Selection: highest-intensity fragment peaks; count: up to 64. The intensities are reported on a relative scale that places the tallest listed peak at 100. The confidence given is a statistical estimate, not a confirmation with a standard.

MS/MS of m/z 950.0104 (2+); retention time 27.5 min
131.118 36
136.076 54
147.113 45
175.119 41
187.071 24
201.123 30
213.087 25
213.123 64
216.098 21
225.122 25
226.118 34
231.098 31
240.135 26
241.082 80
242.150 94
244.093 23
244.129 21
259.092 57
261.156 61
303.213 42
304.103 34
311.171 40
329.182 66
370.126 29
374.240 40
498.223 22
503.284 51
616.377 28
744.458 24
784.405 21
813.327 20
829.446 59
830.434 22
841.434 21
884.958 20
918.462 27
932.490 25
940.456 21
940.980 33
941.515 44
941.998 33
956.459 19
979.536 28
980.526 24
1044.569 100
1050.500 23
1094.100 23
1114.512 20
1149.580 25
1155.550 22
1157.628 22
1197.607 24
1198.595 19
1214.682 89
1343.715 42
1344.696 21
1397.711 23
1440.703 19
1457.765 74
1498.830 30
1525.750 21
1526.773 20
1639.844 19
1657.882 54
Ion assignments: {"147.113": "y1", "187.071": "int EG", "201.123": "int SL", "216.098": "int QS", "225.122": "b2-NH3", "242.150": "b2", "244.093": "int NE", "244.129": "y2-NH3", "261.156": "y2", "311.171": "b3-H2O", "329.182": "b3", "374.240": "y3", "503.284": "y4", "744.458": "y6", "829.446": "y15++", "884.958": "y16-NH3++", "1044.569": "y9", "1155.550": "b11", "1214.682": "y11", "1343.715": "y12", "1457.765": "y13", "1639.844": "y15-H2O", "1657.882": "y15"}
Peptide candidates: {"LQSLNEGLGQDKIELNK": "99%"}
Monoisotopic mass: 1898.0109 Da; Precursor mass error: -2.5 ppm; Bond coverage: 11 of 16; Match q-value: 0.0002; Protein match: Rootletin-like coiled-coil domain-containing protein (pdam_00009995, A0A3M6V0K0); Position in protein: 761-777; Neutral mass: 1898.006 Da; Order not fixed by the main ion series: L1-Q2, G7-L8, G9-D11, K12-I13

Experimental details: The sample originates from Pocillopora acuta. The study asks which coral proteins change at the onset of metamorphosis, from swimming planula to the metamorphosis-committed settler (stage 4). Pools of larvae from distinct brooding Pocillopora acuta parent colonies were sampled at both stages to consider maternal carry-over effects. Recorded for this sample: material: whole larvae (pool of 10); time: planula larva. The peptides result from digestion with trypsin. Data were collected with HCD fragmentation on Q Exactive HF.